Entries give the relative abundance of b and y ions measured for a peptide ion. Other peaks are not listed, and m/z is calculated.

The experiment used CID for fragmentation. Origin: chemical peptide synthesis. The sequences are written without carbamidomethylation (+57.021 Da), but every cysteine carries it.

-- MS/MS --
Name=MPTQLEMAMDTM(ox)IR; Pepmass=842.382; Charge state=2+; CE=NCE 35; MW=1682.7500
Ion m/z      rel. int.    annotation
1552.717     1            y13
1509.646     6            b13
1455.664     8            y12
1396.562     4            b12
1354.616     11           y11
1249.526     2            b11
1226.558     41           y10
1148.479     30           b10
1113.474     100          y9
1033.452     13           b9
984.431      73           y8
902.411      26           b8
853.391      47           y7
831.374      14           b7
782.354      67           y6
776.862      26           y13 2+
728.336      13           y12 2+
700.333      36           b6
651.313      39           y5
571.291      23           b5
557.240      1            y9 2+
536.286      42           y4
458.207      15           b4
435.238      6            y3
427.199      2            y7 2+
330.148      5            b3
288.203      5            y2

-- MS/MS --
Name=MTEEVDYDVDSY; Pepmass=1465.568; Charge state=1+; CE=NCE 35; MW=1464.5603
Ion m/z      rel. int.    annotation
1334.527     1            y11
1284.494     79           b11
1233.479     8            y10
1197.462     69           b10
1104.437     7            y9
1082.435     100          b9
983.366      74           b8
975.394      8            y8
876.326      12           y7
868.339      54           b7
761.299      13           y6
705.276      24           b6
598.235      2            y5
590.249      14           b5
491.181      8            b4
483.209      1            y4

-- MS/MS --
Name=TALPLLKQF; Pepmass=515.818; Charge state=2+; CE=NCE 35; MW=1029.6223
Ion m/z      rel. int.    annotation
929.582      1            y8
865.551      12           b8
858.545      9            y7
745.461      100          y6
737.492      7            b7
648.408      2            y5
609.397      11           b6
535.324      4            y4
496.313      4            b5
465.295      1            y8 2+
433.279      8            b8 2+
429.776      37           y7 2+
422.240      9            y3
383.229      1            b4
373.234      18           y6 2+
369.250      1            b7 2+
294.145      4            y2
286.176      28           b3
268.166      1            y4 2+
173.092      15           b2
166.086      4            y1

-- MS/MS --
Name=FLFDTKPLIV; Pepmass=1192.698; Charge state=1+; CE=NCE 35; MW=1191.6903
Ion m/z      rel. int.    annotation
1075.619     100          b9
1045.629     1            y9
962.535      13           b8
932.545      3            y8
849.451      3            b7
785.477      2            y7
752.398      21           b6
670.450      15           y6
624.303      31           b5
569.402      4            y5
523.255      8            b4
441.307      5            y4
408.228      1            b3
344.254      1            y3

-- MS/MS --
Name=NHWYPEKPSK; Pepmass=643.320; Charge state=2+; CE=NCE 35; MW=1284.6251
Ion m/z      rel. int.    annotation
1139.527     2            b9
1052.495     1            b8
1034.531     100          y8
955.442      18           b7
848.451      85           y7
827.347      20           b6
698.305      1            b5
685.388      79           y6
601.252      51           b4
588.335      2            y5
586.298      26           y9 2+
526.751      2            b8 2+
517.769      7            y8 2+
478.225      1            b7 2+
459.293      27           y4
438.188      57           b3
331.198      27           y3
294.671      1            y5 2+
252.109      45           b2
234.145      3            y2

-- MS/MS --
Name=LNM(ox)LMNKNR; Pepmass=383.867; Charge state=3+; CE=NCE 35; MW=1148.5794
Ion m/z      rel. int.    annotation
861.432      1            b7
775.424      1            y6
733.337      1            b6
662.340      1            y5
619.294      1            b5
531.300      5            y4
488.254      15           b4
488.241      15           b8 2+
461.733      100          y7 2+
431.220      3            b7 2+
417.257      4            y3
331.674      14           y5 2+
289.162      7            y2
266.154      12           y4 2+
228.134      13           b2
209.132      3            y3 2+
175.119      10           y1

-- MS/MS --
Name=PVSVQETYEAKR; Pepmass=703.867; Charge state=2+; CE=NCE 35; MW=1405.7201
Ion m/z      rel. int.    annotation
1309.675     2            y11
1232.616     5            b11
1210.606     46           y10
1123.574     16           y9
1104.521     4            b10
1033.484     4            b9
1024.506     65           y8
904.441      2            b8
896.447      51           y7
767.405      38           y6
741.378      2            b7
666.357      20           y5
655.341      19           y11 2+
640.330      8            b6
616.812      1            b11 2+
605.807      100          y10 2+
562.291      7            y9 2+
512.757      8            y8 2+
511.287      7            b5
503.294      14           y4
448.727      2            y7 2+
384.206      1            y6 2+
383.229      7            b4
374.251      12           y3
303.214      3            y2
284.160      10           b3
197.128      1            b2

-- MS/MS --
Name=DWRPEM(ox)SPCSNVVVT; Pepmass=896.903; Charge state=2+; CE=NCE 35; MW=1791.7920
Ion m/z      rel. int.    annotation
1574.673     2            b13
1491.693     1            y13
1475.604     4            b12
1376.536     1            b11
1335.592     5            y12
1262.493     1            b10
1238.539     1            y11
1175.461     1            b9
1109.497     1            y10
1015.430     1            b8
962.461      1            y9
918.377      2            b7
875.429      2            y8
839.390      7            y14 2+
837.374      100          b14 2+
831.345      2            b6
787.840      65           b13 2+
746.350      2            y13 2+
738.306      13           b12 2+
688.772      2            b11 2+
684.310      1            b5
618.346      1            y6
588.234      1            b9 2+
555.267      1            b4
531.314      1            y5
508.219      1            b8 2+
458.215      5            b3
417.271      1            y4
318.202      1            y3
302.114      1            b2

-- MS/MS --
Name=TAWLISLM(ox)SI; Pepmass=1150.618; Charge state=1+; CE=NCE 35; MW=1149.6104
Ion m/z      rel. int.    annotation
1019.523     69           b9
978.533      39           y8
932.491      100          b8
792.454      19           y7
785.456      21           b7
679.370      19           y6
672.372      18           b6
585.340      34           b5
566.285      23           y5
472.255      18           b4
366.169      3            y3
359.171      5            b3

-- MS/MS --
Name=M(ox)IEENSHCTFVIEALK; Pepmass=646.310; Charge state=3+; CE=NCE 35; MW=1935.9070
Ion m/z      rel. int.    annotation
1477.645     1            b12
1418.710     1            y12
1364.561     1            b11
1304.667     1            y11
1265.493     1            b10
1217.635     1            y10
1118.424     1            b9
1080.576     3            y9
1017.376     1            b8
920.545      4            y8
895.908      10           b15 2+
895.443      10           y15 2+
857.346      1            b7
839.366      100          b14 2+
838.901      100          y14 2+
819.497      6            y7
803.847      1            b13 2+
774.380      18           y13 2+
739.326      1            b12 2+
720.287      2            b6
709.858      9            y12 2+
682.784      2            b11 2+
672.429      10           y6
652.837      1            y11 2+
633.255      3            b5
633.250      3            b10 2+
573.361      13           y5
559.716      2            b9 2+
540.792      1            y9 2+
519.212      2            b4
509.192      3            b8 2+
460.277      4            y4
429.177      2            b7 2+
410.252      1            y7 2+
390.169      4            b3
336.718      1            y6 2+
331.234      2            y3
287.184      1            y5 2+
261.127      5            b2
260.197      1            y2